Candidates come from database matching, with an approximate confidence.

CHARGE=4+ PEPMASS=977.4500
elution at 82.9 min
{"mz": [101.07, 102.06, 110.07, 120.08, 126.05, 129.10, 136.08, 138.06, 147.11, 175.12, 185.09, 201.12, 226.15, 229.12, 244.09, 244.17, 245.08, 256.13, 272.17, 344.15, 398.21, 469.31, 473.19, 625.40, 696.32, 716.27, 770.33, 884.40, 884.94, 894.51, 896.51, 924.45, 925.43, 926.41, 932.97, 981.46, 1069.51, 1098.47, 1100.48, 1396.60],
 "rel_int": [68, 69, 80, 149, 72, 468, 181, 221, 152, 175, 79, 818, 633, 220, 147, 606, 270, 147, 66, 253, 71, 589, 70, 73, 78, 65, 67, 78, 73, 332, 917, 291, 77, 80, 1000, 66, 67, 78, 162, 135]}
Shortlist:
- DLDENEVERPEEENASANPPSGIEDETAENGVPKPK via the M+1 peak	30%
- DLDENEVERPEEENASANPPSGIEDETAEN[Deamidated]GVPKPK	30%
- DLDENEVERPEEENASAN[Deamidated]PPSGIEDETAENGVPKPK	25%
- DLDENEVERPEEEN[Deamidated]ASANPPSGIEDETAENGVPKPK	5%
Protein: Pre-mRNA 3'-end-processing factor FIP1 (FIP1L1, Q6UN15)
Residues: 42-77
Species: Homo sapiens
Marked peaks (top candidate): 147.11 [y1], 244.17 [y2], 469.31 [y4], 625.40 [y6], 932.97 [y18²⁺], 229.12 [b2], 344.15 [b3], 473.19 [b4], 716.27 [b6], 1100.48 [b9], 129.10 [y1-H2O], 226.15 [y2-H2O], 924.45 [y18-NH3²⁺], 981.46 [y19-NH3²⁺], 201.12 [a2], 185.09 [internal PS], 244.09 [internal EN], 245.08 [internal DE], 102.06 [E immonium]

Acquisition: Material from Homo sapiens was analysed. Experimental condition: material: peripheral blood mononuclear cells; treatment: inflammatory stimulation; extract: nuclear proteins; method: Q Exactive LC-MS/MS. Peptides were produced with trypsin as the protease. Precursors were fragmented using HCD.